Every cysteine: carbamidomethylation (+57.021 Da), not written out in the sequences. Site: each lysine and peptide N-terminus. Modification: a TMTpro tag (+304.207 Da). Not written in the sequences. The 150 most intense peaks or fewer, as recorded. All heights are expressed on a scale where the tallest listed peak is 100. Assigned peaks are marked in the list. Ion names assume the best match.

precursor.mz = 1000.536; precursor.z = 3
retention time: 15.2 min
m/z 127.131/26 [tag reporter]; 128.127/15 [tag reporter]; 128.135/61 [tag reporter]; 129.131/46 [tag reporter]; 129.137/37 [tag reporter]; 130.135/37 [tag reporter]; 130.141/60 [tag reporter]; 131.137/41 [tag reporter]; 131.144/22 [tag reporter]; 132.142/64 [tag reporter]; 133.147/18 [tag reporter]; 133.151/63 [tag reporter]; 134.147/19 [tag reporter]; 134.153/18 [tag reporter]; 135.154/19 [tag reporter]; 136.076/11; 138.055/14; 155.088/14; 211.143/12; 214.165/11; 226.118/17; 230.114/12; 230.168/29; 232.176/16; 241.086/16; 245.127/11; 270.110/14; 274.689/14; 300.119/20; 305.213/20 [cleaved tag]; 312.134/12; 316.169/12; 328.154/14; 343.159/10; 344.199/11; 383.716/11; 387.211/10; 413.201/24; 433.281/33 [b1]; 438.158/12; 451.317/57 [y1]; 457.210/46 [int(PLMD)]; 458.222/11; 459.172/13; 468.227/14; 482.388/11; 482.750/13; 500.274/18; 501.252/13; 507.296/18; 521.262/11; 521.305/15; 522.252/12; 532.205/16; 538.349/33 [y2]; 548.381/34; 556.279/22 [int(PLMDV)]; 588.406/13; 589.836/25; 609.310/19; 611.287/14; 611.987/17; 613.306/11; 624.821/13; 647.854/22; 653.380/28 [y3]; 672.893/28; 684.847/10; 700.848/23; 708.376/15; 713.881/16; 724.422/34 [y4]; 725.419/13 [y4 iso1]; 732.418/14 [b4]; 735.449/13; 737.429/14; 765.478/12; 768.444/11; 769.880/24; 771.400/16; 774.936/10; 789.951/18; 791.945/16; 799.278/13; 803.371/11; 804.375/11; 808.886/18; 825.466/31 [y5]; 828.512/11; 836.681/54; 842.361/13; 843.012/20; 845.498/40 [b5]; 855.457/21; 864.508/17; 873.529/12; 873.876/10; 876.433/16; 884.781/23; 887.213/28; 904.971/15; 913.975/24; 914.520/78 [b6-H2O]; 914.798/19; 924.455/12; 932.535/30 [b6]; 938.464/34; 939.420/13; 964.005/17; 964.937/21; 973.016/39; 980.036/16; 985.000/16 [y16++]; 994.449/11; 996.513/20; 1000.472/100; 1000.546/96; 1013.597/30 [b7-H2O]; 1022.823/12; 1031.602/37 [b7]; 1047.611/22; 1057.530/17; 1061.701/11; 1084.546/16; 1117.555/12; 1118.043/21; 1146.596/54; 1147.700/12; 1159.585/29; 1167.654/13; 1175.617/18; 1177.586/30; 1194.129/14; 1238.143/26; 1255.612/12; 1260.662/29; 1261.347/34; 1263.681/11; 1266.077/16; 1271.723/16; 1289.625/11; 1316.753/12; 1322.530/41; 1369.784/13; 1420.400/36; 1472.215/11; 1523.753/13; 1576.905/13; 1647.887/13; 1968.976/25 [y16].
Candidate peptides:
* QALDLSVPLMDVGETAMVTADSK (highly likely)
Chemical formula: C117[13C]14H221N27[15N]4O43S2; Monoisotopic mass: 2998.5852 Da; Matched intensity: 34%; Bonds covered: 10 of 22; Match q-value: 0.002; Residues whose order the peaks leave open: A2-D4, P8-V18

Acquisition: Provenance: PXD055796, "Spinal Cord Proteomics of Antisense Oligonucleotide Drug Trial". Sampled organism(s): Homo sapiens. Recorded for this sample: run type: fraction series; material: spinal cord tissue; extract: high-pH reversed-phase peptide fraction; fraction: 87. Protein cleavage by trypsin. Peptides were fragmented with HCD and the spectra were recorded on Orbitrap Astral.